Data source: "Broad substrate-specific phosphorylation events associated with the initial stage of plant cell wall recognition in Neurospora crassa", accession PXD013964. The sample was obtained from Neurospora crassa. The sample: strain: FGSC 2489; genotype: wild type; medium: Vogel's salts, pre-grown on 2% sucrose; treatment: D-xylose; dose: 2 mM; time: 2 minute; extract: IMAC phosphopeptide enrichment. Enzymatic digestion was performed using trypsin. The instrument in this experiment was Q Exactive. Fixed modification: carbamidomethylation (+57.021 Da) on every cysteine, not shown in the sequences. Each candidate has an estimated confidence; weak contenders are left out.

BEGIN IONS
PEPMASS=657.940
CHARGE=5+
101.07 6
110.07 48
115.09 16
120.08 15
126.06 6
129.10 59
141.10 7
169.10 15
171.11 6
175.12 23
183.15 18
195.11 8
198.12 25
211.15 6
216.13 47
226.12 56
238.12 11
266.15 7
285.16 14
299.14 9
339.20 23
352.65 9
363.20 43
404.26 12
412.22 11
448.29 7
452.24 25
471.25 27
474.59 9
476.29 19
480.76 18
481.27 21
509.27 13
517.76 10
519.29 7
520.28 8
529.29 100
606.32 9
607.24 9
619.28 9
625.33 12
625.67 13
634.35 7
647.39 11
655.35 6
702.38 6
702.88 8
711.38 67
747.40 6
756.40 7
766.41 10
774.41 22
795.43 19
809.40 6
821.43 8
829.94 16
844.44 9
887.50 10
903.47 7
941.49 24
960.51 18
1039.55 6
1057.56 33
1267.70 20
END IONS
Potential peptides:
* T[Phospho]QSLPPPALPQLVAEQHMPIPPTDKDTKR (0.75)
* TQS[Phospho]LPPPALPQLVAEQHMPIPPTDKDTKR (0.15)
The site of the modification is ambiguous.
Taxon: Neurospora crassa
Interpreted peaks, taking the likeliest candidate:
ion	m/z
Imm-Q	101.07
Imm-H	110.07
y1	175.12
internal PPA	266.15
b3-H3PO4	299.14
internal LPQ	339.20
internal PPPA	363.20
y3	404.26
b4-H3PO4	412.22
internal PPPAL	476.29
y8^2+	480.76
b5-H3PO4	509.27
y4	519.29
y9-H2O^2+	520.28
y9^2+	529.29
b6-H3PO4	606.32
y11^2+	634.35
y5	647.39
b8-H3PO4	774.41
b9-H3PO4	887.50
y8	960.51
y9-H2O	1039.55
y9	1057.56
y11	1267.70